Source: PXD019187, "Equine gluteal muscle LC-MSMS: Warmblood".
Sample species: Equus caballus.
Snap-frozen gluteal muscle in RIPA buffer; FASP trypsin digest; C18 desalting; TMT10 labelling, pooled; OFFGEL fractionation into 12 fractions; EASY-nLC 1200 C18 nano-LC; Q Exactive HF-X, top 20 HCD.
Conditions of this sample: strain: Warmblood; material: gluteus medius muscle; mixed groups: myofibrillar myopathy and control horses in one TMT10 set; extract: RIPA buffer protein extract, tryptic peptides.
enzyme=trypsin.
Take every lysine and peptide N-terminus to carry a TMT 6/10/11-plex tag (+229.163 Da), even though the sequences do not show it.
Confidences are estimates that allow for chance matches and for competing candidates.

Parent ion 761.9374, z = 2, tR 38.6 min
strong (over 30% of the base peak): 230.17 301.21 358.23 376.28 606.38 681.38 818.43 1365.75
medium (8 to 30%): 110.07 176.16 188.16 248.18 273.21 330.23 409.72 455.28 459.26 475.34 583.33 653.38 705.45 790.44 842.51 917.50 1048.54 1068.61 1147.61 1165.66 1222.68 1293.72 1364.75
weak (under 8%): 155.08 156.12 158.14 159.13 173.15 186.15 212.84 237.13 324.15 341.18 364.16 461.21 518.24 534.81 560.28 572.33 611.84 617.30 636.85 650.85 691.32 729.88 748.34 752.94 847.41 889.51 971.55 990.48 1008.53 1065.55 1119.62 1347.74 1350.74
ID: AGPPEHVMVK (confidence 0.99)
Modifications: only the fixed ones | Formula: C63[13C]8H117N15[15N]2O17S | Share of listed intensity explained: 78% | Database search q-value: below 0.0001 | From protein: Myosin-binding protein C, fast-type (MYBPC2, A0A3Q2KR66) | Organism: Equus caballus | Measured neutral mass: 1521.860 Da
Annotation: 230.17 = whole tag | 358.23 = b2+ | 606.38 = y3+ | 376.28 = y1+ | 301.21 = b1+ | 818.43 = b6+ | 681.38 = b5+ | 110.07 = imm(H) | 705.45 = y4+ | 273.21 = a1+ | 475.34 = y2+ | 842.51 = y5+ | 917.50 = b7+ | 583.33 = y8++ | 1048.54 = b8+ | 409.72 = b6++ | 1068.61 = y7+ | 1222.68 = y9+ | 1165.66 = y8+ | 455.28 = b3+ | 653.38 = a5+ | 790.44 = a6+ | 459.26 = b7++ | 1147.61 = b9+ | 330.23 = a2+ | 611.84 = y9++ | 889.51 = a7+ | 461.21 = int(PPEH) | 971.55 = y6+ | 155.08 = int(GP) | 560.28 = int(PPEHV) | 324.15 = int(PPE) | 534.81 = y7++ | 364.16 = int(PEH) | 237.13 = int(HV) | 691.32 = int(PPEHVM) | 1119.62 = a9+ | 752.94 = precursor-H2O++